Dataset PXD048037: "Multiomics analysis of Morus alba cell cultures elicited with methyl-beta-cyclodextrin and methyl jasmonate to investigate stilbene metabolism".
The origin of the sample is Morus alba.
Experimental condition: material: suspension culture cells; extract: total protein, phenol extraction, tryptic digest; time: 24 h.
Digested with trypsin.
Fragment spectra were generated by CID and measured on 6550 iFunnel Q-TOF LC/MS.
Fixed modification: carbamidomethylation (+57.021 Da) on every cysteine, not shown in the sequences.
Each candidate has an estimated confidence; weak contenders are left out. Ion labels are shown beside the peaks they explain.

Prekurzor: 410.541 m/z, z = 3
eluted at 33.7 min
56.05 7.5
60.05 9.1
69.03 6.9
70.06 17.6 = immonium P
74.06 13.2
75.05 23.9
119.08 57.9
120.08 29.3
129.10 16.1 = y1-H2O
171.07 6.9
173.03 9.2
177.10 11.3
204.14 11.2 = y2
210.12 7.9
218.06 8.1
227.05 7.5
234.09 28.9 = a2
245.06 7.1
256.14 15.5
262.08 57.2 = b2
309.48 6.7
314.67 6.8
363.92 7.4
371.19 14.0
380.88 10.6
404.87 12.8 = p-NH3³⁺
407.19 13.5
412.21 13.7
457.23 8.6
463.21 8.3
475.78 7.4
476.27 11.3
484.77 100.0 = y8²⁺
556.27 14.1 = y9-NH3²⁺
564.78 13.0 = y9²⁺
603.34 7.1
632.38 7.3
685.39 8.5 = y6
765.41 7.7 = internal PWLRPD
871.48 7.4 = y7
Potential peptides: {"TCPWLRPDGK": "99%"}
Calculated monoisotopic mass: 1228.6023 Da; Matched intensity: 46%; Cleavages seen: 5 of 9; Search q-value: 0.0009; Residues the ladder does not order: L5-D8, G9-K10